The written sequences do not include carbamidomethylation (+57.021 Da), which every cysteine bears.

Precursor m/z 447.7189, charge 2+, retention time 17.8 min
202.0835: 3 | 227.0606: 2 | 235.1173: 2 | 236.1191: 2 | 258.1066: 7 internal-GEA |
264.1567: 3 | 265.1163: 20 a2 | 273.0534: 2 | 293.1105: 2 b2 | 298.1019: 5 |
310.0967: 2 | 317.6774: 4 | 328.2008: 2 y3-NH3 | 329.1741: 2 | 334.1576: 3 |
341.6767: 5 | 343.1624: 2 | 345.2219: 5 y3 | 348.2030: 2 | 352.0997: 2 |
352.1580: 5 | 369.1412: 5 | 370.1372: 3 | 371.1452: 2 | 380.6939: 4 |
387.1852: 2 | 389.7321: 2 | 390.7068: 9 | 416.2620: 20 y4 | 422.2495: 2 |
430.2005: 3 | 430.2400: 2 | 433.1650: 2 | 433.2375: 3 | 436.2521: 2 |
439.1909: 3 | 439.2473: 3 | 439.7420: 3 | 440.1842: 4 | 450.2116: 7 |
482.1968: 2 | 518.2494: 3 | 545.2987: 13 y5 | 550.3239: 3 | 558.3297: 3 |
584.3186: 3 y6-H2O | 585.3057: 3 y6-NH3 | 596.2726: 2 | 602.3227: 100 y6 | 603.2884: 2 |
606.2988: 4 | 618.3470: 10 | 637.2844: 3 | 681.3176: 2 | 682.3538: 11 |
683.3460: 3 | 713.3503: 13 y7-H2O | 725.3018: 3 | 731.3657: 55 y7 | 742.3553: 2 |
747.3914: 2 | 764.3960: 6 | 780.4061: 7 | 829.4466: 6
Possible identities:
#1 YEGEALGR [0.99]
Modifications: none; Mass error: -1.2 ppm; Share of listed intensity explained: 57%; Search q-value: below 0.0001; Protein match: Adenosine 5'-monophosphoramidase (CCNA_02555, A0A0H3CAT7); Location: 114-121; Observed mass: 893.423 Da

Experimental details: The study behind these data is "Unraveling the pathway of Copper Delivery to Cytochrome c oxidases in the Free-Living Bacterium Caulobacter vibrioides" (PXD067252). Species sampled: Caulobacter vibrioides NA1000. Conditions of this sample: strain: NA1000; material: whole cells. The peptides come from proteins digested with trypsin. Source instrument: timsTOF Pro.